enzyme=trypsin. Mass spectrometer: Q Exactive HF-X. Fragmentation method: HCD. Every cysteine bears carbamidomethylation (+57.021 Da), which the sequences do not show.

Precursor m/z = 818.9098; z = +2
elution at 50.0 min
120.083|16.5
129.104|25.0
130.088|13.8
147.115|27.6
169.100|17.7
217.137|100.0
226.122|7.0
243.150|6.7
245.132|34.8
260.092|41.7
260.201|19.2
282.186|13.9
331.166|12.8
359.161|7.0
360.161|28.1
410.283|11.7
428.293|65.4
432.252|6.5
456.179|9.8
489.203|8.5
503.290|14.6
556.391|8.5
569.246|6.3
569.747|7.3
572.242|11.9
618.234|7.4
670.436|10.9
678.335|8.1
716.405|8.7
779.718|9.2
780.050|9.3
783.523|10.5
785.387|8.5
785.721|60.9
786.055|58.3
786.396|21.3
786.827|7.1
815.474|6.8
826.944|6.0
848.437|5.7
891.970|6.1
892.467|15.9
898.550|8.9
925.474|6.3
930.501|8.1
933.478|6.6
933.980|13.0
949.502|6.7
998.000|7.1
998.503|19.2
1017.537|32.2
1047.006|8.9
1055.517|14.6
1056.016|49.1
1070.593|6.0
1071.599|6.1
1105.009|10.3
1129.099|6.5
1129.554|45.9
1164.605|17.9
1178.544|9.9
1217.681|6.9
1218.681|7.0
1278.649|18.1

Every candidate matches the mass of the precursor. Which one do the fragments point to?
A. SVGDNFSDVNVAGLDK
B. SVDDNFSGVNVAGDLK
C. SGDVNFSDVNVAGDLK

Which one? C, SGDVNFSDVNVAGDLK.

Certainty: 99%
Peaks accounted for: y1 +K 147.115, y2 +L 260.201, y4 +GD 432.252, y5 +A 503.290, y7 +NV 716.405, y8 +V 815.474, y9 +D 930.501, y10 +S 1017.537, y11 +F 1164.605, y12 +N 1278.649, b3 +SGD 260.092, b4 +V 359.161, y1-H2O 129.104, y1-NH3 130.088, b5-NH3 456.179, a4 331.166, imm F 120.083